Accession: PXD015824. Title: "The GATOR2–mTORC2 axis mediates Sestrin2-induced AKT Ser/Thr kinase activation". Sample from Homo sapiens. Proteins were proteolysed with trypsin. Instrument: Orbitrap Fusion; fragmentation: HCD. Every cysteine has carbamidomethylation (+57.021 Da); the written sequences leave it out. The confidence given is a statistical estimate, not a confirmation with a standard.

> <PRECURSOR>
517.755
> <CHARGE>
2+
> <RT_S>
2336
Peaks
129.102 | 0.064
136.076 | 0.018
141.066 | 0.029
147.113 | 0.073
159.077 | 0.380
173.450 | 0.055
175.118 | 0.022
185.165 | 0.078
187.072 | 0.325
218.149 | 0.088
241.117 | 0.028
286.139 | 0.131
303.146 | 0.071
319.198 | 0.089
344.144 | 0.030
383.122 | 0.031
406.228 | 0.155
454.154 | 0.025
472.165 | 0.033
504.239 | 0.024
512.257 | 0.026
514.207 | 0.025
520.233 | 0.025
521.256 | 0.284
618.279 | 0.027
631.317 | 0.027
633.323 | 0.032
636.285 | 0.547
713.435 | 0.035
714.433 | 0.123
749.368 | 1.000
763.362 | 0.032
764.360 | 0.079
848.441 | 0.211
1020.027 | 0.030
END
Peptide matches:
1. DAVLDDSTAK: 99%
PTMs: none; Elemental formula: C42H71N11O19; Bonds covered: 8 of 9; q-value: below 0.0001; Protein: Protein Daple (CCDC88C, Q9P219); Protein positions: 852-861
Peak identities: 147.113 y1, 218.149 y2, 319.198 y3, 406.228 y4, 521.256 y5, 636.285 y6, 749.368 y7, 848.441 y8, 187.072 b2, 286.139 b3, 129.102 y1-18, 618.279 y6-18, 159.077 a2, 344.144 int(LDD)